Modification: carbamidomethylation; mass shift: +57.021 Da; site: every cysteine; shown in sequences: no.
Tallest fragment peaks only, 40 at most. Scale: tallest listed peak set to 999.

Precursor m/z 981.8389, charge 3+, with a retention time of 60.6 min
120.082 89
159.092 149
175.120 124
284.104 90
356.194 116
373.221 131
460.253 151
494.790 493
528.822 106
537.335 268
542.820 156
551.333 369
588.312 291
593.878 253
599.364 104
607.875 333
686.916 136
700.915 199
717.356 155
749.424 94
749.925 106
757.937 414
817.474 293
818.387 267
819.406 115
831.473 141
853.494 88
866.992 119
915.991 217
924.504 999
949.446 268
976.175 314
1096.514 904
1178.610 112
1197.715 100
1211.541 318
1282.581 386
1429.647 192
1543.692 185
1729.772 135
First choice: RRKYVVGELIWNFADFMTEQSPTR, 99%
Modifications: none
Share of listed intensity explained: 80%
Backbone bonds with an ion: 14 of 23
Protein: Beta-glucuronidase (GUSB, P08236)
Taxon: Homo sapiens
Neutral mass: 2942.495 Da
Ion assignments: 924.50 b15^2; 1096.51 y9; 494.79 b8^2; 757.94 b12^2; 1282.58 y11; 551.33 b9^2; 607.88 b10^2; 1211.54 y10; 588.31 y5; 949.45 y8; 915.99 b15-17^2; 700.92 b11^2; 1429.65 y12; 1543.69 y13; 542.82 b9-17^2; 717.36 y6; 460.25 y4; 159.09 Imm-W; 831.47 b13^2; 1729.77 y14; 373.22 y3; 175.12 y1; 866.99 b14^2; 356.19 y3-17; 1178.61 b19^2; 749.93 b12-17^2+i; 599.36 b10-17^2; 1197.72 b10-17; 749.42 b12-17^2; 120.08 Imm-F

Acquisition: Species sampled: Homo sapiens. Proteolysis: trypsin. The data were collected using HCD fragmentation.